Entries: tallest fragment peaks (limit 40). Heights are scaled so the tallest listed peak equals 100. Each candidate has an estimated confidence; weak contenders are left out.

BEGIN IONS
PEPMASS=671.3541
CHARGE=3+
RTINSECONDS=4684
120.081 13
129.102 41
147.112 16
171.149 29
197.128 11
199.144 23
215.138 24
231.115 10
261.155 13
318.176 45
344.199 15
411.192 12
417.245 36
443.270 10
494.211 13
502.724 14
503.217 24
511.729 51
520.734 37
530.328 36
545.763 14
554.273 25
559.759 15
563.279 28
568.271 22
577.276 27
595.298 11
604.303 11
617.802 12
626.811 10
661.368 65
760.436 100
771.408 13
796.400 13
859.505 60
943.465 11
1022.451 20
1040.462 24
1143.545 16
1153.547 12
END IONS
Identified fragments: 147.112: y1 +K, 261.155: y2 +N, 318.176: y3 +G, 417.245: y4 +V, 530.328: y5 +L, 661.368: y6 +M, 760.436: y7 +V, 859.505: y8 +V, 1040.462: b9, 520.734: b9(2+), 1153.547: b10 +I, 577.276: b10(2+), 626.811: b11(2+) +V, 129.102: y1-H2O, 411.192: b7-H2O(2+), 1022.451: b9-H2O, 511.729: b9-H2O(2+), 568.271: b10-H2O(2+), 617.802: b11-H2O(2+), 215.138: a2, 171.149: int. VV-CO, 199.144: int. VV, 231.115: int. VM, 344.199: int. VML, 443.270: int. IVVM
Sequence: ELKDHTDSNIVVMLVGNK 99%
Modified residues: none
Elemental formula: C86H146N24O29S
Monoisotopic mass: 2011.0408 Da
Explained intensity: 76%
Cleavages seen: 9 of 17
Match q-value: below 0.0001
Observed mass: 2011.040 Da
Stretches of unproven order: E1-N9

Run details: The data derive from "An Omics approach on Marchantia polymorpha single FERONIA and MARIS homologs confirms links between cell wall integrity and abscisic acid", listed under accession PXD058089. Sample source (organism): Marchantia polymorpha. Enzymatic digestion was performed using trypsin. These are HCD spectra acquired on Q Exactive Plus.